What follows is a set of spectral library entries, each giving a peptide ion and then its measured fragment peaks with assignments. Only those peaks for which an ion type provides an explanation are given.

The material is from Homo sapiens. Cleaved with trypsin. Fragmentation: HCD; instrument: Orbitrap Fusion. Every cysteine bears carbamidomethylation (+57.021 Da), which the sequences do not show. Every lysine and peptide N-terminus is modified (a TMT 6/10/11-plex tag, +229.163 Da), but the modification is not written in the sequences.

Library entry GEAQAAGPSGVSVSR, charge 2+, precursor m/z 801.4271
> (175.12, 48) y1
> (230.17, 46) cleaved tag
> (245.12, 25) y2-NH3
> (287.19, 22) b1
> (388.24, 20) a2
> (416.23, 61) b2
> (448.25, 12) y4
> (459.28, 12) a3
> (487.27, 39) b3
> (587.34, 15) a4
> (615.33, 78) b4
> (658.37, 12) a5
> (686.37, 72) b5
> (757.41, 100) b6
> (788.43, 30) y8
> (792.42, 86) precursor-H2O++
> (792.92, 99) precursor-H2O++ iso1
> (814.43, 62) b7
> (845.45, 73) y9
> (916.49, 63) y10
> (987.52, 62) y11
> (998.52, 16) b9
> (1055.53, 28) b10
> (1115.58, 31) y12
> (1154.60, 23) b11
> (1186.62, 73) y13
> (1241.63, 14) b12
> (1315.66, 18) y14
Assignment confidence: 0.99

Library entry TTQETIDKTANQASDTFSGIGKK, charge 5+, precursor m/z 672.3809
> (120.08, 18) imm. F
> (230.17, 22) cleaved tag
> (243.11, 7) int(NQ)
> (376.28, 8) y1
> (395.78, 26) y3++
> (432.27, 8) b2
> (452.32, 11) y4++
> (480.83, 48) y5++
> (524.35, 100) y6++
> (560.32, 19) b3
> (597.89, 51) y7++
> (648.41, 35) y8++
> (688.40, 27) b8++
> (689.36, 24) b4
> (705.92, 29) y9++
> (738.92, 23) b9++
> (740.43, 17) y10-H2O++
> (749.44, 68) y10++
> (772.40, 13) b5-H2O
> (774.44, 35) b10++
> (784.96, 21) y11++
> (790.42, 25) b5
> (790.55, 7) y3
> (831.46, 30) b11++
> (840.48, 6) y12-NH3++
> (895.49, 20) b12++
> (931.01, 14) b13++
> (1018.53, 7) b7
> (1032.04, 10) b15++
> (1073.56, 6) b16-H2O++
Assignment confidence: 0.99

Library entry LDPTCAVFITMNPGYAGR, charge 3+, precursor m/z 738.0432
> (120.08, 53) imm. F
> (175.12, 24) y1
> (230.17, 37) cleaved tag
> (458.28, 38) b2
> (620.32, 72) y6
> (734.36, 44) y7
> (816.41, 23) b5
> (865.40, 43) y8
> (887.45, 100) b6
> (966.45, 86) y9
> (986.52, 91) b7
> (1079.53, 37) y10
> (1133.59, 38) b8
> (1226.60, 46) y11
Assignment confidence: 0.99